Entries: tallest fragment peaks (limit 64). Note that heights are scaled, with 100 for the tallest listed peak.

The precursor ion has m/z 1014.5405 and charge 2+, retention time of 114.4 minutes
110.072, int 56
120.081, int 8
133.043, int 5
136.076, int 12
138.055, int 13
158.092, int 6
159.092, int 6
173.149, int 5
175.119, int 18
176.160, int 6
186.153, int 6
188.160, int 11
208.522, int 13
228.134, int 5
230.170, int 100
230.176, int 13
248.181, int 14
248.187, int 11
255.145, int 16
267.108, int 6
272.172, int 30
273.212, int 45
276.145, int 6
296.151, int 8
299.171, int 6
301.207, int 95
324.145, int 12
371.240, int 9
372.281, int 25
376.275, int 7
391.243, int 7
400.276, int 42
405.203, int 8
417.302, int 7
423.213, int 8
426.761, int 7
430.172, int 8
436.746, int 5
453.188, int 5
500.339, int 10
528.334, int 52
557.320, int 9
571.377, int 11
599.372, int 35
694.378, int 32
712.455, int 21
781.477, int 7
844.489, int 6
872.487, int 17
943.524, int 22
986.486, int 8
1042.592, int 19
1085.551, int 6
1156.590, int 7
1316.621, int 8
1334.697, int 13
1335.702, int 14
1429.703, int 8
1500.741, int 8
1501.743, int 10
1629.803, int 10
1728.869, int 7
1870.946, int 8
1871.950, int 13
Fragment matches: 175.119: y1, 272.172: y2, 371.240: y3, 557.320: y4, 694.378: y5, 986.486: y7, 1085.551: y8, 1156.590: y9, 1316.621: y10, 1429.703: y11, 1500.741: y12, 301.207: b1, 400.276: b2, 528.334: b3, 599.372: b4, 712.455: b5, 872.487: b6, 943.524: b7, 1042.592: b8, 1334.697: b10, 158.092: y1-NH3, 255.145: y2-NH3, 273.212: a1, 372.281: a2, 500.339: a3, 571.377: a4, 844.489: a6, 228.134: VQ internal, 267.108: EH internal, 296.151: HW-CO internal, 299.171: VQA internal, 324.145: HW internal, 423.213: HWV internal, 430.172: YEH internal, 453.188: EHW internal, 110.072: Imm-H, 133.043: Imm-C(cam), 136.076: Imm-Y, 159.092: Imm-W, 230.170: tag ion, 1335.702: b10 isotope, 1501.743: y12 isotope
Interpretation: (+229.16)-AVQALC(+57.02)AVYEHWVPR
Estimated probability: 99%
Mods: a TMT 6/10/11-plex tag on the N-terminus and carbamidomethylation on C6
Formula: C90[13C]4H143N24[15N]O23S
Mass error: +2.5 ppm
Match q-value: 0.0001
Taxon: Homo sapiens
Precursor neutral mass: 2027.066 Da
Order taken from the database: Y9-E10

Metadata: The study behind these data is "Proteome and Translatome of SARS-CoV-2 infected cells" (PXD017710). The sample was prepared from Homo sapiens. Experimental condition: run type: fraction series; material: cells; fraction: 8. The peptides come from proteins digested with trypsin. Spectra were recorded on Q Exactive HF using HCD fragmentation.